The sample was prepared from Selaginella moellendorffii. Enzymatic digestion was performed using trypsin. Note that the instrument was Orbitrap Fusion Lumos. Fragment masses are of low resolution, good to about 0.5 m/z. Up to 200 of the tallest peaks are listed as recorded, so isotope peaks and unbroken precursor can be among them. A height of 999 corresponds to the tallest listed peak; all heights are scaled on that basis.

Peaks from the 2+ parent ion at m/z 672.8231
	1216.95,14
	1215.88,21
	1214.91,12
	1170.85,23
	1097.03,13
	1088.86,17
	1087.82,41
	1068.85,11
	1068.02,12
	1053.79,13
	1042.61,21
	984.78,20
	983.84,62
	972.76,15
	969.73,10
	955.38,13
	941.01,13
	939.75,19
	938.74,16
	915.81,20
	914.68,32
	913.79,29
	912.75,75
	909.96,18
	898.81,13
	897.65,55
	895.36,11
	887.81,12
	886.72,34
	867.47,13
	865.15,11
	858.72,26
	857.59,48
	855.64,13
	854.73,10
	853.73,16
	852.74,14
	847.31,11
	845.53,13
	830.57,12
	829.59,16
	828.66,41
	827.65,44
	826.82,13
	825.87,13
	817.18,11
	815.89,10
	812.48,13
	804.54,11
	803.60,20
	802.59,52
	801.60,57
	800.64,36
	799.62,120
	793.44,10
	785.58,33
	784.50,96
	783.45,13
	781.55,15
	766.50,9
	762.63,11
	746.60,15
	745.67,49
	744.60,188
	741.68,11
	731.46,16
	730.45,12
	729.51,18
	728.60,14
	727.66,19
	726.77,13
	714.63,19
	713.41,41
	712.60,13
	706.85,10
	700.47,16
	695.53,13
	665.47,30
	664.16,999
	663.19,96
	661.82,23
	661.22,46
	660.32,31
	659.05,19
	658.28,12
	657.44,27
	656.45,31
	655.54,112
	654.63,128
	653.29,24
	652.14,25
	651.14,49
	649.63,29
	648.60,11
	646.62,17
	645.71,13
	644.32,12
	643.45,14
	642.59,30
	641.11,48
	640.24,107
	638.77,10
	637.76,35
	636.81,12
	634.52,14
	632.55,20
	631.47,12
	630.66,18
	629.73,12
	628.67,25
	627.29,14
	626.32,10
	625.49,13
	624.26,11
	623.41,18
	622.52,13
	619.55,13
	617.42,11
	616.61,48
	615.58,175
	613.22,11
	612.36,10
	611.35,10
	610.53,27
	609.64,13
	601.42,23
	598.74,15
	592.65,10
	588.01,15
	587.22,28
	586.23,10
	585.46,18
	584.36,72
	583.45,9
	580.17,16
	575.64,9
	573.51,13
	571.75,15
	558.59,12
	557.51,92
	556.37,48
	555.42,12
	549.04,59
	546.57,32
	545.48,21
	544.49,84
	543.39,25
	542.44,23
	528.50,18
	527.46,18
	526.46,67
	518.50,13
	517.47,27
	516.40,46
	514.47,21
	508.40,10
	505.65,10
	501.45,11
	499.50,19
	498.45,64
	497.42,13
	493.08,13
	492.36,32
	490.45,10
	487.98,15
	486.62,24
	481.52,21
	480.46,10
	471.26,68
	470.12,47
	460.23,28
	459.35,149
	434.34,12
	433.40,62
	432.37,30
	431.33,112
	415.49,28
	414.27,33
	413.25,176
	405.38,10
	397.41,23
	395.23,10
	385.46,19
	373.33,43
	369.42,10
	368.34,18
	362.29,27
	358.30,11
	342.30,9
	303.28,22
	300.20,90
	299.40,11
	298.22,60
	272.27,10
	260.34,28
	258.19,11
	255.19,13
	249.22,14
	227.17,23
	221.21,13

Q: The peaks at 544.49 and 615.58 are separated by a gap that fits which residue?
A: Delta = 71.09; match: alanine (A) (residue mass 71.04).

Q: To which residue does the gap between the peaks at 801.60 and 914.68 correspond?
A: The separation is 113.08, consistent with leucine or isoleucine (L/I) at residue mass 113.08.

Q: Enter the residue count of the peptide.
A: 11 residues.

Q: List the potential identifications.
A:
  QEDDIEALQQR | very high

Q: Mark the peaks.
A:
y2 +QR	303.28
y3 +Q	431.33
y4 +L	544.49
y5 +A	615.58
y6 +E	744.60
y7 +I	857.59
y9 +DD	1087.82
b3 +QED	373.33
b5 +DI	601.42
b7 +EA	801.60
b8 +L	914.68
b9 +Q	1042.61
y3-H2O	413.25
y4-H2O	526.46
b4-NH3	471.26
b5-NH3	584.36
b6-NH3	713.41
b7-NH3	784.50
p-H2O++	664.16
y3-H2O iso1	414.27
y3 iso1	432.37
y4-H2O iso1	527.46
y4 iso1	545.48
b5-NH3 iso1	585.46
y5 iso1	616.61
y6 iso1	745.67
b7-NH3 iso1	785.58
y7 iso1	858.72
b8 iso1	915.81
y9 iso1	1088.86